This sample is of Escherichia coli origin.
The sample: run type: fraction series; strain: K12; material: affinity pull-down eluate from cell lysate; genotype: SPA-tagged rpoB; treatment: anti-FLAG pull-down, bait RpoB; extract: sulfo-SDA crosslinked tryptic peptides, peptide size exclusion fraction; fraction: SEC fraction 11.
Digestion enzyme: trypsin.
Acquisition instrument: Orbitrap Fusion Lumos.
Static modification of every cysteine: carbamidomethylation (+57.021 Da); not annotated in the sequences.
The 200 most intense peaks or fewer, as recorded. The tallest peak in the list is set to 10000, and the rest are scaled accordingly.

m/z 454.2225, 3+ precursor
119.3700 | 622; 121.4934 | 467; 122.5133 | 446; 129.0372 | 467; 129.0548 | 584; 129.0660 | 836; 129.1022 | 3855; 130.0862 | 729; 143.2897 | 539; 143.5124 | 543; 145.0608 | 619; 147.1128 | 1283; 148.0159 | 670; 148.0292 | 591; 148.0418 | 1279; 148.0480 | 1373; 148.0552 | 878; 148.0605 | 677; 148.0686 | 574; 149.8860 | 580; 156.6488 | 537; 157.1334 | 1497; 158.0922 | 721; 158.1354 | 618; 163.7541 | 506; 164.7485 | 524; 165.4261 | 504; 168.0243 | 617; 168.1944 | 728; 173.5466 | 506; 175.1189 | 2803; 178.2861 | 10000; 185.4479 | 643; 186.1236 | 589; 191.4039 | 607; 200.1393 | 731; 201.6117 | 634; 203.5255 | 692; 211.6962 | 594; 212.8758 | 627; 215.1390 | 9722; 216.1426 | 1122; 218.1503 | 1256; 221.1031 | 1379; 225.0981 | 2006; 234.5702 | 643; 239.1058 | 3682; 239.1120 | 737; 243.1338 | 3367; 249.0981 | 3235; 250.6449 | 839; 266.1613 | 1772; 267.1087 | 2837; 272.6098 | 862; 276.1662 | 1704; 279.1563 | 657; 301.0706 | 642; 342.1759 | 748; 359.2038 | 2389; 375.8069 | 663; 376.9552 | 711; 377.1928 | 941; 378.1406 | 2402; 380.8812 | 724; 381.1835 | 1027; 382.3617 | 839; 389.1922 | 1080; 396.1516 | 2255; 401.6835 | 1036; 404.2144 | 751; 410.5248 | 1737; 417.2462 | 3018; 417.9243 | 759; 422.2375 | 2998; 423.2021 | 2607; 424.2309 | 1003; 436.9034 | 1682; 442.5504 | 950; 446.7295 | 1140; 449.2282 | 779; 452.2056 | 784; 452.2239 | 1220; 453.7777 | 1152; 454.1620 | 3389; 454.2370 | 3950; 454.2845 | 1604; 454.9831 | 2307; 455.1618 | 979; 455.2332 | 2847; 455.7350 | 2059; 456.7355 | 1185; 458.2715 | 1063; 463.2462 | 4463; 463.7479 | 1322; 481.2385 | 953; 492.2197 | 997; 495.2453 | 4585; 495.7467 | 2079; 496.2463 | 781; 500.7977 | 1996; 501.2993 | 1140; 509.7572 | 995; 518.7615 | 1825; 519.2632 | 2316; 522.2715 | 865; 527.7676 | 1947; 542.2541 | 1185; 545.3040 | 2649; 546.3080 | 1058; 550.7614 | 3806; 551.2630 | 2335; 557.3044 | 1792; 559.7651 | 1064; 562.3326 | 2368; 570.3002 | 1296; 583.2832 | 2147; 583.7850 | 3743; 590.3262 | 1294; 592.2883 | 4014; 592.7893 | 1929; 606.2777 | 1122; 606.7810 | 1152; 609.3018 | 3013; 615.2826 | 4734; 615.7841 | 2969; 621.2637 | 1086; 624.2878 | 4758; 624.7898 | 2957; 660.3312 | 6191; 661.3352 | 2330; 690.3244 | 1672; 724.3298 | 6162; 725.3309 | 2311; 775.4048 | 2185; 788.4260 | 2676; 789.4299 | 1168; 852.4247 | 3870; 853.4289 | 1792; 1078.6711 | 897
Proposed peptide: LEEHKDSVM[+15.9949]TR, very strong, 99%
Modified residues: oxidation on M9; Calculated monoisotopic mass: 1359.6453 Da; Organism: Escherichia coli
Peak identities: 215.14 is a2+ | 660.33 is y6-CH4SO+ | 724.33 is y6+ | 624.29 is y10++ | 615.28 is y10-H2O++ | 495.25 is y8++ | 463.25 is y8-CH4SO++ | 592.29 is y10-CH4SO++ | 852.42 is y7+ | 550.76 is y9-H2O++ | 243.13 is b2+ | 609.30 is y5+ | 615.78 is y10-H2O++ M+1 | 624.79 is y10++ M+1 | 175.12 is y1+ | 788.43 is y7-CH4SO+ | 545.30 is y5-CH4SO+ | 423.20 is y3+ | 378.14 is int(EEH-H2O) | 359.20 is y3-CH4SO+ | 551.26 is y9-H2O++ M+1 | 661.34 is y6-CH4SO+ M+1 | 725.33 is y6+ M+1 | 396.15 is int(EEH) | 495.75 is y8++ M+1 | 527.77 is y9-CH4SO++ | 592.79 is y10-CH4SO++ M+1 | 853.43 is y7+ M+1 | 276.17 is y2+ | 463.75 is y8-CH4SO++ M+1 | 789.43 is y7-CH4SO+ M+1 | 216.14 is a2+ M+1 | 559.77 is y9++ | 458.27 is y4-CH4SO+ | 546.31 is y5-CH4SO+ M+1 | 522.27 is y4+ | 496.25 is y8++ M+2 | 158.09 is y1-NH3+